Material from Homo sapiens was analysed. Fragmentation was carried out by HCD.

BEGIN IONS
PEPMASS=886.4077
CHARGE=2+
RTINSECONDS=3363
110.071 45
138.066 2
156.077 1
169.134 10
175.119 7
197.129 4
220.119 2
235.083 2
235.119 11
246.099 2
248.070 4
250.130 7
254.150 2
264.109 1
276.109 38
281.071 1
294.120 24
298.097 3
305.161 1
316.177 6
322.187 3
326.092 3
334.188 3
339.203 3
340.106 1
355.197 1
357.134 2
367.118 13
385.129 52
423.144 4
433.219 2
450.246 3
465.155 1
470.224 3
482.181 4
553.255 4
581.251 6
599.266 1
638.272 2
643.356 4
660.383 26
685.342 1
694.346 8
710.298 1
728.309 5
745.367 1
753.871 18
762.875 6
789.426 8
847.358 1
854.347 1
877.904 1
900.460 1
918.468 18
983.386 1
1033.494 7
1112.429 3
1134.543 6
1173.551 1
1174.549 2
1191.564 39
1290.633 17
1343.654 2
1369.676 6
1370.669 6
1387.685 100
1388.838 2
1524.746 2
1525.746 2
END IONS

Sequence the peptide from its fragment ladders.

The precursor appears at m/z 886.4077 with charge 2+; its neutral mass is 1770.801 Da.

y ladder (C-terminus first), start = water + proton (19.018):
y1 175.119: +156.101 = R
y2 322.187: +147.068 = F
y3 450.246: +128.059 = Q
y5 660.383: +210.137 = possibly L/I + P
y6 789.426: +129.043 = E
y7 918.468: +129.042 = E
y8 1033.494: +115.026 = D
y9 1134.543: +101.049 = T
y10 1191.564: +57.021 = G
y11 1290.633: +99.069 = V
y12 1387.685: +97.052 = P
y13 1524.746: +137.061 = H
Remaining mass between the last y ion and MH+: 247.06 = possibly C(+57.02) + S

Reading the b ions from the N-terminus, with a proton (1.007) as the start:
b2 248.070: +247.063 = possibly C(+57.02) + S
b3 385.129: +137.059 = H
b4 482.181: +97.052 = P
b5 581.251: +99.070 = V
b6 638.272: +57.021 = G
b8 854.347: +216.075 = possibly D + T, or E + S
b9 983.386: +129.039 = E
b10 1112.429: +129.043 = E

Combined: [247.063 Da]HPVGTDEE[210.137 Da]QFR. These steps give only the mass of each gap.

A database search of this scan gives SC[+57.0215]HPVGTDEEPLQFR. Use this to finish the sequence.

- SC[+57.0215]: calculated 247.063, observed 247.063
- PL: calculated 210.137, observed 210.137
Whole peptide: calculated 1770.800 Da, measured 1770.801.

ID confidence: 99%
Assigned peaks:
110.07,immonium H
169.13,int PV-CO
175.12,y1
197.13,int PV
235.12,int HP
248.07,b2
254.15,int PVG
298.10,int C[+57.0215]H
305.16,y2-NH3
322.19,y2
334.19,int HPV
339.20,int PLQ
355.20,int PVGT
357.13,a3
367.12,b3-H2O
385.13,b3
433.22,y3-NH3
450.25,y3
470.22,int PVGTD
482.18,b4
553.26,a5
581.25,b5
599.27,int PVGTDE
638.27,b6
643.36,y5-NH3
660.38,y5
685.34,y12-H2O++
694.35,y12++
753.87,y13-H2O++
762.88,y13++
789.43,y6
854.35,b8
900.46,y7-H2O
918.47,y7
983.39,b9
1033.49,y8
1112.43,b10
1134.54,y9
1173.55,y10-H2O
1174.55,y10-H2O iso1
1191.56,y10
1290.63,y11
1369.68,y12-H2O
1370.67,y12-NH3
1387.69,y12
1524.75,y13
1525.75,y13 iso1